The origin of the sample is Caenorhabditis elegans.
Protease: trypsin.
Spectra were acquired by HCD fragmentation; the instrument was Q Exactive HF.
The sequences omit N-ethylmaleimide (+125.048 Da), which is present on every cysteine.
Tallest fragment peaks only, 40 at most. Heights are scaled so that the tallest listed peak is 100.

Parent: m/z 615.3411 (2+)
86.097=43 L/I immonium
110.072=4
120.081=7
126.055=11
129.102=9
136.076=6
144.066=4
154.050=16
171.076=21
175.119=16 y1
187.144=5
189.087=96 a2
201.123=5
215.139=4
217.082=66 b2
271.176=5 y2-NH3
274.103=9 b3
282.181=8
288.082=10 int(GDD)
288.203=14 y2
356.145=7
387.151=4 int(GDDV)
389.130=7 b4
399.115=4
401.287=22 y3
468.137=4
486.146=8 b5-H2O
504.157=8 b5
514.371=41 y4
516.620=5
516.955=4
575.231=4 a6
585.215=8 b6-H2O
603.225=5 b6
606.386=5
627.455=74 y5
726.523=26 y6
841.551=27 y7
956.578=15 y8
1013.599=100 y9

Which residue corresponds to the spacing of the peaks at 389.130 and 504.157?
The gap comes to 115.027. The residue that fits is aspartate (D), residue mass 115.027.

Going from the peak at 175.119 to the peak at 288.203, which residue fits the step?
The distance between the peaks is 113.084, which fits the residue mass of leucine or isoleucine (L/I), 113.084.

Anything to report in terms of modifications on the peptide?
None to report.

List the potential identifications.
{"SEGDDVIIILR": "confident"}

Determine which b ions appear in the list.
b2, b3, b4, b5 and b6.

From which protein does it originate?
Zinc metalloproteinase nas-37 (nas-37, Q93243), residues 429 to 439.